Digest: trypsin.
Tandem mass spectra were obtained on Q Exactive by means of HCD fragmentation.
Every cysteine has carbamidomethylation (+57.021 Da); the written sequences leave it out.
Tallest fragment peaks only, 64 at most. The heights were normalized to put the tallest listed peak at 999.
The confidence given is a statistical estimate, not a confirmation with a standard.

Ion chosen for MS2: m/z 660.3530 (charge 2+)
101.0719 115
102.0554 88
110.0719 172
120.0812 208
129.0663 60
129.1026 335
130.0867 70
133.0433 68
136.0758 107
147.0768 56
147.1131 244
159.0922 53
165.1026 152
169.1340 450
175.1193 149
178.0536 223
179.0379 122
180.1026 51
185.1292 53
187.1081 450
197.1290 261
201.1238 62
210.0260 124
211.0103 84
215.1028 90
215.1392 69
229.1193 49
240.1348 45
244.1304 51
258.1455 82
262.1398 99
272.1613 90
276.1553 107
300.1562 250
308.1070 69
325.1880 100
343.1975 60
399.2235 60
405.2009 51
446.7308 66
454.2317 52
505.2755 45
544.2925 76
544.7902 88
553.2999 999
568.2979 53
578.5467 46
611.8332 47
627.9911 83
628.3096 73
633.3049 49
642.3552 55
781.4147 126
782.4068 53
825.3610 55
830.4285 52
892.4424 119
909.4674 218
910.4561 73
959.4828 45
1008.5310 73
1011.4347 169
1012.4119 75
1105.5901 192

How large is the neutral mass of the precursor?
1318.691 Da, calculated as (m/z − 1.00728) × 2.

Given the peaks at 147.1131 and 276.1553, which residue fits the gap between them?
Gap: 129.0422 | Match: glutamate (E) | Residue mass: 129.0426

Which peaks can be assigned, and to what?
imm(Q) 101.0719, imm(E) 102.0554, imm(F) 120.0812, y1-H2O 129.1026, y1-NH3 130.0867, y1 147.1131, internal VP-CO 169.1340, a2 187.1081, internal VP 197.1290, b2 215.1028, y2-H2O 258.1455, y2 276.1553, internal PVQ 325.1880, y3 405.2009, internal QTFK 505.2755, y9-H2O++ 544.2925, y9-NH3++ 544.7902, y9++ 553.2999, y6 781.4147, y7-NH3 892.4424, y7 909.4674, y8 1008.5310, y9 1105.5901

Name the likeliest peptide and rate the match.
DVPVQTFKEEK 99%